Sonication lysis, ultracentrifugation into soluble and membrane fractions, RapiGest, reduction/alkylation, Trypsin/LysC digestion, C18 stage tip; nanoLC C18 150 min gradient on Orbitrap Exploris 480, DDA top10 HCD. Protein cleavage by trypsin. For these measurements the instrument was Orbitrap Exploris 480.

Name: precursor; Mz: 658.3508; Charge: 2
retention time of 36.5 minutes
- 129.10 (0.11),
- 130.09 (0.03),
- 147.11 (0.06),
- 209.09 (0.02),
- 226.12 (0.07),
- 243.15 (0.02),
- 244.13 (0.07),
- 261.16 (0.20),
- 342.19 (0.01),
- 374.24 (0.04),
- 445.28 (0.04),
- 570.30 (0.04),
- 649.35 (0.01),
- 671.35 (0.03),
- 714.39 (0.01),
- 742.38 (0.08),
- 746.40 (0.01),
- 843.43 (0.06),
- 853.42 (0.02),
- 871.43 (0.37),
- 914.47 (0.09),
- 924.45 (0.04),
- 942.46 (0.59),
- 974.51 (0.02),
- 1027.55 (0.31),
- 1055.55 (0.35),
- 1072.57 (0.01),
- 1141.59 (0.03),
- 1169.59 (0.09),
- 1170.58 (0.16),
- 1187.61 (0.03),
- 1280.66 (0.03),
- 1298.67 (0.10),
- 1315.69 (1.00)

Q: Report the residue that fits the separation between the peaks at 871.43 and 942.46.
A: gap=71.03; residue=alanine (A); residue mass=71.04

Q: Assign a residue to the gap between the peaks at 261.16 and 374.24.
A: Gap of 113.08 observed, consistent with residue mass 113.08 for leucine or isoleucine (L/I).

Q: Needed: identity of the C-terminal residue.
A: Lysine, symbol K.

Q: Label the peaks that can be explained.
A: 147.11: y(1) +K | 261.16: y(2) +N | 374.24: y(3) +I | 445.28: y(4) +A | 746.40: y(7) +TAE | 974.51: y(9) +VE | 342.19: b(4) | 570.30: b(6) +VE | 671.35: b(7) +T | 742.38: b(8) +A | 871.43: b(9) +E | 942.46: b(10) +A | 1055.55: b(11) +I | 1169.59: b(12) +N | 129.10: y(1)-H2O | 130.09: y(1)-NH3 | 243.15: y(2)-H2O | 244.13: y(2)-NH3 | 853.42: b(9)-H2O | 924.45: b(10)-H2O | 714.39: a(8) | 843.43: a(9) | 914.47: a(10) | 1027.55: a(11) | 1141.59: a(12) | 649.35: p-H2O++ | 1315.69: p

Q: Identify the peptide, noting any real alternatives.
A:
* GAGRVETAEAINK (prob. 0.99)

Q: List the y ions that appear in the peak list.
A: y1, y2, y3, y4, y7 and y9.

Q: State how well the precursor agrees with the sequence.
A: Error in ppm: -1.6 (calculated m/z 658.3519).